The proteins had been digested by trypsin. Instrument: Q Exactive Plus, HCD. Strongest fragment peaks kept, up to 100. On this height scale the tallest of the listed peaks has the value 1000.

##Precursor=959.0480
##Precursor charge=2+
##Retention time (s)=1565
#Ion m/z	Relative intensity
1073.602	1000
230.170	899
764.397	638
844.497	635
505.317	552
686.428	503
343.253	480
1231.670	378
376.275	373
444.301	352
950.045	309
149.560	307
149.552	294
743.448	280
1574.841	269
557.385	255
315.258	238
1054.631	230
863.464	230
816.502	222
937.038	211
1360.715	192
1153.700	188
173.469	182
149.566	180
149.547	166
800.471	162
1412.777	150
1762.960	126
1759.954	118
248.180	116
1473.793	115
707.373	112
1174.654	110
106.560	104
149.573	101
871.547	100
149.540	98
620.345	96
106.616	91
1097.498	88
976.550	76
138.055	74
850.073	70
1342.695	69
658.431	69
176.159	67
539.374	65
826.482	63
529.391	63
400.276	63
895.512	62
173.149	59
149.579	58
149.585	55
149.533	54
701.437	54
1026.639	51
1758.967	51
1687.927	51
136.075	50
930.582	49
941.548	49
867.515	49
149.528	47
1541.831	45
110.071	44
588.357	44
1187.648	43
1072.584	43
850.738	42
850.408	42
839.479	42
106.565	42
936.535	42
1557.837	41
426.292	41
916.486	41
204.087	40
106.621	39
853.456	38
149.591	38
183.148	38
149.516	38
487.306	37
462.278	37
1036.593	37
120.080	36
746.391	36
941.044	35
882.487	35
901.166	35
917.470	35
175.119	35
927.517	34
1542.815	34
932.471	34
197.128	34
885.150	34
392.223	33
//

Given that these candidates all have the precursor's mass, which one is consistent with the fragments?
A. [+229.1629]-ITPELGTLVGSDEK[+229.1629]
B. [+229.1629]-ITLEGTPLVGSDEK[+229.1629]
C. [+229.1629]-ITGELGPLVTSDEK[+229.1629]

B

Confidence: very high
Peak annotations:
230.170: whole tag
315.258: a1
343.253: b1
376.275: y1
426.292: b2-H2O
444.301: b2
487.306: y2-H2O
505.317: y2
529.391: a3
539.374: b3-H2O
557.385: b3
620.345: y3
658.431: a4
686.428: b4
707.373: y4
743.448: b5
746.391: y5-H2O
764.397: y5
816.502: a6
826.482: b6-H2O
844.497: b6
863.464: y6
941.548: b7
950.045: precursor-H2O²⁺
976.550: y7
1026.639: a8
1054.631: b8
1073.602: y8
1153.700: b9
1174.654: y9
1231.670: y10
1342.695: y11-H2O
1360.715: y11
1412.777: b12
1473.793: y12
1541.831: b13
1574.841: y13